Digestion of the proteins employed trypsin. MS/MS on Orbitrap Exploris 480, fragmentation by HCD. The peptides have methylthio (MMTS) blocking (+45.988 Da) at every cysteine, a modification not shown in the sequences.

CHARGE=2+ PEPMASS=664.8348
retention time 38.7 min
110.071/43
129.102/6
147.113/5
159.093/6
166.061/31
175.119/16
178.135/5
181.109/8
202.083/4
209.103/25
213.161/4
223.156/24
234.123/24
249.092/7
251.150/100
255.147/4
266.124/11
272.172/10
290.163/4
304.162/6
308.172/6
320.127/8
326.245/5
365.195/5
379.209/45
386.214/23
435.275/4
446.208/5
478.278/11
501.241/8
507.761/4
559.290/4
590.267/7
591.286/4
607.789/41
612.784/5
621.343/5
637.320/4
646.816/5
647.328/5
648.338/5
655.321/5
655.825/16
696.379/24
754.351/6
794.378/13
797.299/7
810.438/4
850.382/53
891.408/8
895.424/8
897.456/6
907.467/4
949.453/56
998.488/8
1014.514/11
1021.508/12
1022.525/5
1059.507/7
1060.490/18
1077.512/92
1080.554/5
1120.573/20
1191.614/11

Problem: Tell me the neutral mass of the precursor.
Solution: Result 1327.655 Da; calc: (m/z − 1.00728) × 2.

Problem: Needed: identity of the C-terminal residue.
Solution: R, arginine.

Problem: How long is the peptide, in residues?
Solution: 12 residues.

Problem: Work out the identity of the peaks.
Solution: 175.119 is y1 +R, 794.378 is y7, 907.467 is y8 +I, 1021.508 is y9 +N, 1120.573 is y10 +V, 1191.614 is y11 +A, 209.103 is b2 +HA, 308.172 is b3 +V, 591.286 is y5-NH3, 647.328 is y6-H2O, 290.163 is b3-H2O, 181.109 is a2, 110.071 is imm H

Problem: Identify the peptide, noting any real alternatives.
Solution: HAVNIEGFQSAR
Chance of being right: 90%
Runners-up: nothing close
Likely also present: LHQVWYDNPR, charge 2, m/z 664.33; its peaks: 251.150 is b2, 272.172 is y2, 379.209 is b3, 386.214 is y3, 478.278 is b4, 501.241 is y4, 850.382 is y6, 949.453 is y7, 1077.512 is y8